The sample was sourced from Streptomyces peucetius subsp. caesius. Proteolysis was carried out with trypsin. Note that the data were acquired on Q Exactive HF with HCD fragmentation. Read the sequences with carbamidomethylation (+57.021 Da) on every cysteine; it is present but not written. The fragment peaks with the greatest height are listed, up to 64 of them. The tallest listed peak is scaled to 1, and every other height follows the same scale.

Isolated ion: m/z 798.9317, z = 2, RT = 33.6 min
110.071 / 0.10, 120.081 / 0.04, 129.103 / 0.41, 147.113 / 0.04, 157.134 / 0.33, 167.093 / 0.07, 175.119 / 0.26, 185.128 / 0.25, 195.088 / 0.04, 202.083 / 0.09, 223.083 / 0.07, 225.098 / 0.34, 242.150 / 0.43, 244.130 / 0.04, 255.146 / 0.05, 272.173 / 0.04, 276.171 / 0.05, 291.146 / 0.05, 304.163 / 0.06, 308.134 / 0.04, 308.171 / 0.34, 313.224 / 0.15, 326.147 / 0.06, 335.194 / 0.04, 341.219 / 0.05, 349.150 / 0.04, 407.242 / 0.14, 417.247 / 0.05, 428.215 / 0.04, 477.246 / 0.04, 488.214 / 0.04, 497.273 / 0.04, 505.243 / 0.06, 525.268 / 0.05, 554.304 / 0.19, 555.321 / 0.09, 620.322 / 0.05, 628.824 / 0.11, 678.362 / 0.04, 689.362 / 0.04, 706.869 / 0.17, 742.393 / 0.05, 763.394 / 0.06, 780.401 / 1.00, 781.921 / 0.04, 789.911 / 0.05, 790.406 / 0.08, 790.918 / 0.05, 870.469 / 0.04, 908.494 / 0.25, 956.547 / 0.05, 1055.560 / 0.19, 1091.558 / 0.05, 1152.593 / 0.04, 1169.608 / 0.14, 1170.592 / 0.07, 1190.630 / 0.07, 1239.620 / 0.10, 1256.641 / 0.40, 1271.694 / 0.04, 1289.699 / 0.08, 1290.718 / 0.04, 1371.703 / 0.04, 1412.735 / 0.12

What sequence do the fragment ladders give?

The neutral mass of the precursor (m/z 798.9317, 2+) is 1595.849 Da.

For the y series, read from the C-terminus and start from water plus a proton (19.018):
y1 175.119: +156.101 = R
y2 304.163: +129.044 = E
y3 417.247: +113.084 = L/I
y4 554.304: +137.057 = H
y6 780.401: +226.097 = a gap consistent with E + P
y7 908.494: +128.093 = K
y8 1055.560: +147.066 = F
y9 1169.608: +114.048 = N
y10 1256.641: +87.033 = S
y(n) 1412.735: +156.094 = a gap consistent with R, or G + V
Interval from the last y ion to the full peptide (MH+): 184.12 = a gap consistent with A + L/I

The b series goes from the N-terminus, and its starting value is a proton (1.007):
b2 185.128: +184.121 = a gap consistent with A + L/I
b3 242.150: +57.022 = G
b4 341.219: +99.069 = V
b(n) 689.362: +348.143 = residues not identified by this step

The steps fix [184.121 Da]GVSNFK[226.097 Da]HLER, where a mass stands for residues that they leave open. I and L are not distinguished.

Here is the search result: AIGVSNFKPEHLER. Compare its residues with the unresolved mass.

AI accounts for the 184.121 gap (calc. 184.121).
PE accounts for the 226.097 gap (calc. 226.095).
The peptide's calculated mass is 1595.842 Da.

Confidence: 99%
Peaks accounted for: 780.401 y6; 242.150 b3; 1256.641 y10; 157.134 a2; 175.119 y1; 908.494 y7; 185.128 b2; 554.304 y4; 1055.560 y8; 706.869 y12 2+; 313.224 a4; 1169.608 y9; 1412.735 y12; 628.824 y10 2+; 110.071 Imm-H; 1239.620 y10-NH3; 202.083 int(SN); 304.163 y2; 276.171 int(FK); 417.247 y3; 341.219 b4; 525.268 b6-NH3; 689.362 b7; 120.081 Imm-F; 477.246 int(SNFK); 678.362 y11 2+; 244.130 int(GVS); 349.150 int(SNF)